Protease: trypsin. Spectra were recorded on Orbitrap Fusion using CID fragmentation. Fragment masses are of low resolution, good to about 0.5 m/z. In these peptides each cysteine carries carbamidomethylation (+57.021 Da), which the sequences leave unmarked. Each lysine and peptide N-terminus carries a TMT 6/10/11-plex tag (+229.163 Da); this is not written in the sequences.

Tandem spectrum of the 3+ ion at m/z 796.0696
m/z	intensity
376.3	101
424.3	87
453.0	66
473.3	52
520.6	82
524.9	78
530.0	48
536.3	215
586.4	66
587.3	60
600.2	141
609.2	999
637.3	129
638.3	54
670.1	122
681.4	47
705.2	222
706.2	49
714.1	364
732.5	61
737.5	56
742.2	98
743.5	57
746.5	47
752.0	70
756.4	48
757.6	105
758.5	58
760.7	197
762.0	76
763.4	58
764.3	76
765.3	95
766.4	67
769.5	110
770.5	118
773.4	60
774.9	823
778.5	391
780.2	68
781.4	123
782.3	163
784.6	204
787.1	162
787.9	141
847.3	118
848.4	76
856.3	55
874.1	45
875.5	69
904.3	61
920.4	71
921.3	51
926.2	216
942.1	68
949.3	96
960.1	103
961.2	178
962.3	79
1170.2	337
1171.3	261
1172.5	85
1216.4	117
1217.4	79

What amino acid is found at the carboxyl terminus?
K (lysine).

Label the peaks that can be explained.
y2 +CK 536.3 | y3 +T 637.3 | y5 +PL 847.3 | y5^2+ 424.3 | y6 +G 904.3 | y7 +G 961.2 | y10 +PAS 1216.4 | y10^2+ 609.2 | y12^2+ +PL 714.1 | y13^2+ +S 757.6 | b8 960.1 | b10 +PL 1170.2 | b12^2+ +PA 670.1 | b14^2+ +SG 742.2 | b15^2+ +G 770.5 | b17^2+ +PL 875.5 | b18^2+ +T 926.2 | b8-18 942.1 | y3 iso1 638.3 | y5 iso1 848.4 | y7 iso1 962.3 | b10 iso1 1171.3 | y10 iso1 1217.4

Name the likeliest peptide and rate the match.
{"SDPDGGDSPLPASGGPLTCK": "99%"}

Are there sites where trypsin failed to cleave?
No.

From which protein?
Zinc finger protein 687 (ZNF687, Q8N1G0), residues 1184 to 1203.